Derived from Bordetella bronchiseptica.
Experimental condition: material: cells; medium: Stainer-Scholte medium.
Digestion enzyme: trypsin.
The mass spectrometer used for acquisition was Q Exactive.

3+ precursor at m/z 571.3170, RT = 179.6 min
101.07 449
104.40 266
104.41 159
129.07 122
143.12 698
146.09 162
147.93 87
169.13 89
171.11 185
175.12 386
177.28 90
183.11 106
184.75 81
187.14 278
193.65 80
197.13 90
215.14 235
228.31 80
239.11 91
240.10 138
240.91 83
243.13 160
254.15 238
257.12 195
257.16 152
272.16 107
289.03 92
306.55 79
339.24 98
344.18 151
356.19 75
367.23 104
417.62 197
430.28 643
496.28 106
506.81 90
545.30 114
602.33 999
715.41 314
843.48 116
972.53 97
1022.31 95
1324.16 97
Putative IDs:
1. GLTLEVQQQLGDGVVR, confident, 99%
Formula: C73H126N22O25
Precursor mass error: +1.6 ppm
Backbone bonds with an ion: 8 of 15
Protein's organism: Bordetella bronchiseptica
Measured neutral mass: 1710.929 Da
Order taken from the database: G1-L2, L4-Q8, G13-V15
Assigned peaks: y6 602.33, a2 143.12, y4 430.28, imm(Q) 101.07, y1 175.12, y7 715.41, internal LT-CO 187.14, b3-H2O 254.15, internal LT 215.14, internal QQ 257.12, b2 171.11, internal LE 243.13, y2-NH3 257.16, internal TLE 344.18, y8 843.48, y5 545.30, b3 272.16, b5-H2O 496.28, b4-H2O 367.23, internal LT-H2O 197.13, internal VQQ 356.19